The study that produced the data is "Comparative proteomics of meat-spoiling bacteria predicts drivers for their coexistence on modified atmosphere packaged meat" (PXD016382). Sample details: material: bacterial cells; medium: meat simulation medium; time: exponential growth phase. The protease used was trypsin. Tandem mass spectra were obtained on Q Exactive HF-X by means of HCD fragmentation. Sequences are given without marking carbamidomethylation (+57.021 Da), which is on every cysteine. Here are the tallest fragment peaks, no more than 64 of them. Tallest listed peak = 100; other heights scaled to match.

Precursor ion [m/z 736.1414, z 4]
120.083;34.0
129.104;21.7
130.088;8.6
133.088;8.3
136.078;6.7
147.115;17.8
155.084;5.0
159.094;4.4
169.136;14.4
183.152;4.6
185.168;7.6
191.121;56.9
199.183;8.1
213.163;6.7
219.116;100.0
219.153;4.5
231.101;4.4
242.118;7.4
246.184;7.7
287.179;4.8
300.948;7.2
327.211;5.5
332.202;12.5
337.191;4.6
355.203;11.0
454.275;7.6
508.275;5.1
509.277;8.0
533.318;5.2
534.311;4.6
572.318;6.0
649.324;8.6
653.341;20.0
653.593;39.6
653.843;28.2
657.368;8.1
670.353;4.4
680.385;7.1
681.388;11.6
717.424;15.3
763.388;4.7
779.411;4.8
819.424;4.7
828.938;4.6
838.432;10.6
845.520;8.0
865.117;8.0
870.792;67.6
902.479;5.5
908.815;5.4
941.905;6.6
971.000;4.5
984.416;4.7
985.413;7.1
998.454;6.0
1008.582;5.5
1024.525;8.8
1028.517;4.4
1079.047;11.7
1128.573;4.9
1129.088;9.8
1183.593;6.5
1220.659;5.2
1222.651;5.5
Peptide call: AFIPGSLVTDHFVEDFSAYKGETLAVK 0.99
Molecular formula: C137H205N31O41 | Monoisotopic mass: 2940.4909 Da | Error: +15.5 ppm | Matched intensity: 73% | Bonds covered: 17 of 26 | Protein: 30S ribosomal protein S1 (rpfA, A0A1D2LUN4) | Residues: 125-151 | Organism: Brochothrix thermosphacta | Precursor neutral mass: 2940.536 Da
Annotation:
y1	147.12
y2	246.18
y7	717.42
y8	845.52
y9	1008.58
y12^2+	657.37
y14^2+	779.41
y15^2+	828.94
y16^2+	902.48
y17^2+	971.00
y18^2+	1028.52
y19^2+	1079.05
y20^2+	1128.57
y22^3+	819.42
y23^3+	838.43
y24^3+	870.79
y24^4+	653.34
b2	219.12
b3	332.20
y1-18	129.10
y1-17	130.09
a2	191.12
internal-PG	155.08
internal-LV-28	185.17
internal-LV	213.16
internal-ET	231.10
internal-PGS	242.12
internal-IPGS	355.20
internal-PGSLV	454.28
Imm-F	120.08
Imm-Y	136.08
y24^4+ iso1	653.59
y24^4+ iso2	653.84